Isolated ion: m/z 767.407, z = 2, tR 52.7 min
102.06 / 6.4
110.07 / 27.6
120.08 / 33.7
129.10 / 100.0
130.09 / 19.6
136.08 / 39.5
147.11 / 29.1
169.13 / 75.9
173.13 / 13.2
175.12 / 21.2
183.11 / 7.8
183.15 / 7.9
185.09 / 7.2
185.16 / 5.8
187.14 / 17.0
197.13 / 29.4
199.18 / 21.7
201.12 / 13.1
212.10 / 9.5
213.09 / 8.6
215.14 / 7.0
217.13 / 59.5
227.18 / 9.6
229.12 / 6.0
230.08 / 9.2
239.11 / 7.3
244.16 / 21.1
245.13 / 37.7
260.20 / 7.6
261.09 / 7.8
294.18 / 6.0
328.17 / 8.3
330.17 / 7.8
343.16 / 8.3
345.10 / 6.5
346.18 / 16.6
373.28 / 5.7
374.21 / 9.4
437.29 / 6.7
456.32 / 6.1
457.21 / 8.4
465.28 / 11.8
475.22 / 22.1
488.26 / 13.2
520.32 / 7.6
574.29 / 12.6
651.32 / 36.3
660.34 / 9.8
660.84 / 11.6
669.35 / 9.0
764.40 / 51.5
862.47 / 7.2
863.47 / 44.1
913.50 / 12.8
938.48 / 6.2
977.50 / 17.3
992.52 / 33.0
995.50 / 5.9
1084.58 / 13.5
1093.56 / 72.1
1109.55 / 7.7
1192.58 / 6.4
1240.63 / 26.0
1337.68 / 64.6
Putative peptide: PVPFTEVLYNAQR - secure, 99%
Mods: none
Elemental formula: C71H108N18O20
Calculated monoisotopic mass: 1532.7987 Da
Bonds covered: 10 of 12
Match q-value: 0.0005
Stretches of unproven order: P1-V2, A11-Q12
Ions assigned: 175.12 y1, 374.21 y3, 488.26 y4, 651.32 y5, 764.40 y6, 863.47 y7, 992.52 y8, 1093.56 y9, 1240.63 y10, 1337.68 y11, 669.35 y11 2+, 197.13 b2, 294.18 b3, 660.34 y11-H2O 2+, 169.13 a2, 201.12 internal-EV-CO, 217.13 internal-PF-CO, 229.12 internal-EV, 245.13 internal-PF, 328.17 internal-PFT-H2O, 330.17 internal-TEV, 346.18 internal-PFT, 475.22 internal-PFTE, 574.29 internal-PFTEV, 102.06 imm. E, 120.08 imm. F, 136.08 imm. Y, 660.84 y11-H2O 2+ iso1

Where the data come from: The enzyme used for digestion was trypsin. Instrument = Q Exactive HF-X.